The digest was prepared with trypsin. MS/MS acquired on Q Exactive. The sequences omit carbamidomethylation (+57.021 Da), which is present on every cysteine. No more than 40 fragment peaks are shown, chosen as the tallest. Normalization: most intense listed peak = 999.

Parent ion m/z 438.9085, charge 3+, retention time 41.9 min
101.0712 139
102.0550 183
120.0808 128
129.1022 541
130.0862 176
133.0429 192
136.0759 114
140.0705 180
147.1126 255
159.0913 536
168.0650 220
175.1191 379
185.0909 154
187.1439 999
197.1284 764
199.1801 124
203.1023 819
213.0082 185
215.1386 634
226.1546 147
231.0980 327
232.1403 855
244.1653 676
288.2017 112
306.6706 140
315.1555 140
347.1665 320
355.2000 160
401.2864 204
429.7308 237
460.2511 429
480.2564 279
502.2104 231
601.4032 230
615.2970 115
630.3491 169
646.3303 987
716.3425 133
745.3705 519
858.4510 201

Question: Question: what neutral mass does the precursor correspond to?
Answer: 1313.704 Da, found by subtracting 1.00728 from the m/z and multiplying the difference by 3.

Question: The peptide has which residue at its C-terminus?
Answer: It is lysine (K).

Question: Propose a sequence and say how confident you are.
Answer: ELLTLDEKEPK [confident]

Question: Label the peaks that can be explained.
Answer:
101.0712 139 n/a
102.0550 183 a1
120.0808 128 n/a
129.1022 541 y1-H2O
130.0862 176 y1-NH3
133.0429 192 n/a
136.0759 114 n/a
140.0705 180 n/a
147.1126 255 y1
159.0913 536 n/a
168.0650 220 n/a
175.1191 379 n/a
185.0909 154 n/a
187.1439 999 n/a
197.1284 764 n/a
199.1801 124 n/a
203.1023 819 n/a
213.0082 185 n/a
215.1386 634 a2
226.1546 147 y2-H2O
231.0980 327 n/a
232.1403 855 n/a
244.1653 676 y2
288.2017 112 n/a
306.6706 140 y5-H2O^2+
315.1555 140 n/a
347.1665 320 n/a
355.2000 160 y3-H2O
401.2864 204 n/a
429.7308 237 y7^2+
460.2511 429 n/a
480.2564 279 y8^2+
502.2104 231 int. DEKE
601.4032 230 n/a
615.2970 115 n/a
630.3491 169 y5
646.3303 987 n/a
716.3425 133 n/a
745.3705 519 y6
858.4510 201 y7

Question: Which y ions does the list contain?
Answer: y1, y2, y5, y6, y7 and y8.

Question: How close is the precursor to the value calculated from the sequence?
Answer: The error is -3.2 ppm relative to the theoretical m/z of 438.9099.

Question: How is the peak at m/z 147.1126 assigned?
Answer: At m/z 147.1126 the ion is y1, which denotes the last residue (K), charge 1+.